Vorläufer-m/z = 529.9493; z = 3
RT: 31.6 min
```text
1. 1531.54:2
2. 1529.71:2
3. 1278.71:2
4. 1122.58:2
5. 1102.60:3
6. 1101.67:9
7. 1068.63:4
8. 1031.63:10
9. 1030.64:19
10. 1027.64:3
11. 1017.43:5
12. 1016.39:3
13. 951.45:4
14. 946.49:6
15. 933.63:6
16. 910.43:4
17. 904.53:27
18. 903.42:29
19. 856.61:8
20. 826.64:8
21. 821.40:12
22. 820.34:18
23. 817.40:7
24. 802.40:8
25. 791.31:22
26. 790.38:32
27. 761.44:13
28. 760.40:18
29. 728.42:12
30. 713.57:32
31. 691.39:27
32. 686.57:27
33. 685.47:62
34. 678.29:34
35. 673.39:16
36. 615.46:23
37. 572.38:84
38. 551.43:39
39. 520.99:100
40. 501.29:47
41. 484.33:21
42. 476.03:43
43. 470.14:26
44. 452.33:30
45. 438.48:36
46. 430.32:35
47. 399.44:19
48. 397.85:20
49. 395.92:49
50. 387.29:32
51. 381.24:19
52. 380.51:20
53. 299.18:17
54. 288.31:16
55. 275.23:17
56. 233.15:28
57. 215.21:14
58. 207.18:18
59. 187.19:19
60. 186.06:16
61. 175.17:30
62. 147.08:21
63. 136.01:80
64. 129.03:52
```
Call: HHGSGQEGLLAAAALR
Confidence: 99%
Lower-ranked matches: none close
Modified residues: none; Calculated mass: 1586.8277 Da; Precursor error: -1.0 ppm; Intensity explained: 33%; Bond coverage: 9 of 15; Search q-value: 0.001; Measured neutral mass: 1586.826 Da; Order not fixed by the main ion series: G3-G8
Assigned peaks:
y6+: 572.38
y7+: 685.47
b8++: 395.92
y5+: 501.29
y4+: 430.32
b8+: 790.38
b9++: 452.33
y1+: 175.17
b9+: 903.42
y7+ iso1: 686.57
b13++: 615.46
b2+: 275.23
y2+: 288.31
b10+: 1016.39

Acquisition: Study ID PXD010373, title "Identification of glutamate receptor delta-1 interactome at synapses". The biological source of the sample is Mus musculus. The study maps proteins that bind the glutamate receptor delta-1 (GluD1) at developing synapses, to explain how it organises inhibitory synapses. GluD1 was immunoprecipitated from synaptic membrane fractions of postnatal day 15 mouse brains in three independent replicates, each compared with a control pull-down using total rabbit IgG. Sample details: strain: Swiss; material: brain synaptic membrane fraction; time: postnatal day 15; extract: immunoprecipitation, on-bead tryptic digest. Cleaved with trypsin. Setup: Orbitrap Fusion Lumos, HCD. Fragment tolerance: 0.5 m/z.